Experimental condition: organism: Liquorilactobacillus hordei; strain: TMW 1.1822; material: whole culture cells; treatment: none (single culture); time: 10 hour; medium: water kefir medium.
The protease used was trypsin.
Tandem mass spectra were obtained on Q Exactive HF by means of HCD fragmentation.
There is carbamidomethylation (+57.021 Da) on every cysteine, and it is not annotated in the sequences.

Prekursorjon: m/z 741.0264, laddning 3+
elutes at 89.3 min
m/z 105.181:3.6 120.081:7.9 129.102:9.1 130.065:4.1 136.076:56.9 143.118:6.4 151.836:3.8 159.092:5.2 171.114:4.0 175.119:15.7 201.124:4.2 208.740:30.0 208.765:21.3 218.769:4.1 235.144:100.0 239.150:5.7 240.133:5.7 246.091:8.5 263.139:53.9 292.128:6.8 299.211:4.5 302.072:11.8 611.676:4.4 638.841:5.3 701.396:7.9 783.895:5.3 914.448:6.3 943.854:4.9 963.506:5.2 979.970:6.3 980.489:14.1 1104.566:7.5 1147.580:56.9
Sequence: YVMNFYQKPSFDGNEILR
How sure: high
Other possibilities: -
Mods: none
Chemical formula: C102H149N25O29S
Calculated mass: 2220.0674 Da
Precursor error: -4.5 ppm
Bonds covered: 7 of 17
Protein match: AI-2E family transporter (BSQ49_09955, A0A3Q8CAF2)
Location: 97-114
Observed mass: 2220.057 Da
Peak assignments:
m/z 105.181:3.6(unassigned) 120.081:7.9(imm(F)) 129.102:9.1(unassigned) 130.065:4.1(unassigned) 136.076:56.9(imm(Y)) 143.118:6.4(unassigned) 151.836:3.8(unassigned) 159.092:5.2(unassigned) 171.114:4.0(unassigned) 175.119:15.7(y1) 201.124:4.2(unassigned) 208.740:30.0(unassigned) 208.765:21.3(unassigned) 218.769:4.1(unassigned) 235.144:100.0(a2) 239.150:5.7(unassigned) 240.133:5.7(unassigned) 246.091:8.5(internal MN) 263.139:53.9(b2) 292.128:6.8(internal YQ) 299.211:4.5(unassigned) 302.072:11.8(unassigned) 611.676:4.4(unassigned) 638.841:5.3(unassigned) 701.396:7.9(y6) 783.895:5.3(y13++) 914.448:6.3(y15++) 943.854:4.9(unassigned) 963.506:5.2(y8) 979.970:6.3(y16++) 980.489:14.1(unassigned) 1104.566:7.5(unassigned) 1147.580:56.9(y10)